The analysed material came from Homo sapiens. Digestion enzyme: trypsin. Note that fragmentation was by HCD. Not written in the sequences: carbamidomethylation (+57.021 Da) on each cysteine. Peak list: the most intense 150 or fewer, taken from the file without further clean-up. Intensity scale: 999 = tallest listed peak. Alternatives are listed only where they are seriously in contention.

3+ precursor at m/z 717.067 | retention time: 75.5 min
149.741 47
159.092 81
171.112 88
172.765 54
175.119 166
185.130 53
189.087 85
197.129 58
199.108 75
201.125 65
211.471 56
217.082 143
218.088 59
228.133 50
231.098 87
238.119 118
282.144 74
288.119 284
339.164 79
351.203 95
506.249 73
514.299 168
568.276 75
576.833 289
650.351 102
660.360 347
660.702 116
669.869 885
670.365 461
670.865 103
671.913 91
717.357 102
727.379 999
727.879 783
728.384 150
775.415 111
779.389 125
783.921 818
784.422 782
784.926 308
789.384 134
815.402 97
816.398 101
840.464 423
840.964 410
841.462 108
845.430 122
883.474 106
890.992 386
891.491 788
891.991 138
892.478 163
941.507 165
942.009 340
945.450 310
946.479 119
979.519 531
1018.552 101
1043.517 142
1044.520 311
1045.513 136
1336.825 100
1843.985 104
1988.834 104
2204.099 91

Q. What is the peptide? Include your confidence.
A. LGPTTLLN(deam)GELRPYHTPLR
Estimated confidence: high

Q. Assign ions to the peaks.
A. 171.112 (b_2+), 175.119 (y_1+), 199.108 (int. PT), 351.203 (b_4-H2O+), 576.833 (y_9++), 660.360 (y_17+++), 669.869 (y_11++), 670.365 (y_11++ 13C), 670.865 (y_11++ 13C2), 727.379 (y_12++), 727.879 (y_12++ 13C), 728.384 (y_12++ 13C2), 775.415 (y_13-NH3++), 783.921 (y_13++), 784.422 (y_13++ 13C), 784.926 (y_13++ 13C2), 840.464 (y_14++), 840.964 (y_14++ 13C), 841.462 (y_14++ 13C2), 883.474 (y_7+), 890.992 (y_15++), 891.491 (y_15++ 13C), 891.991 (y_15++ 13C2), 941.507 (y_16++), 942.009 (y_16++ 13C), 979.519 (b_10-H2O+), 1018.552 (y_18++), 1843.985 (b_17-H2O+)